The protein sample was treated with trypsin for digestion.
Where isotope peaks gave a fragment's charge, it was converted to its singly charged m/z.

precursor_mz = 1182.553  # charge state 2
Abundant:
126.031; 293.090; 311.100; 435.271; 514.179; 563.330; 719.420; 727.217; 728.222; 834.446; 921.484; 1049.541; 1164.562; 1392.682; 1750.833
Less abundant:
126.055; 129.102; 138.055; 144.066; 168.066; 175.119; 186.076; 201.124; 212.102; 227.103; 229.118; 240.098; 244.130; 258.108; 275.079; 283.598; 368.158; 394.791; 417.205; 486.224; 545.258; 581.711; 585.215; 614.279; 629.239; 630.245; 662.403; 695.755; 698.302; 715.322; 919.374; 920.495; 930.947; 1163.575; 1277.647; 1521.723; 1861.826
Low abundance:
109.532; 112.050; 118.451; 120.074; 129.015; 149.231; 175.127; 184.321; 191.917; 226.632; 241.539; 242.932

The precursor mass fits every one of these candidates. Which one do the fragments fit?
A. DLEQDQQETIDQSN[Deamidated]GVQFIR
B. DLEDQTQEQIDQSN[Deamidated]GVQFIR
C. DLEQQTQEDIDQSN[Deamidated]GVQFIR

It's C: DLEQQTQEDIDQSN[Deamidated]GVQFIR. b and y ions that find a matching peak: 12 for A, 11 for B and 17 for C.

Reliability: 99%
Fragment ions: 1164.56 y10+, 921.48 y8+, 563.33 y4+, 1049.54 y9+, 719.42 y6+, 435.27 y3+, 1750.83 y15+, 834.45 y7+, 1392.68 y12+, 240.10 internal EQ-H2O, 175.12 y1+, 1521.72 y13+, 715.32 b6+, 201.12 a2+, 1277.65 y11+, 258.11 internal EQ, 614.28 b5+, 229.12 b2+, 662.40 y5+, 698.30 b6-NH3+, 930.95 y16-H2O++, 486.22 b4+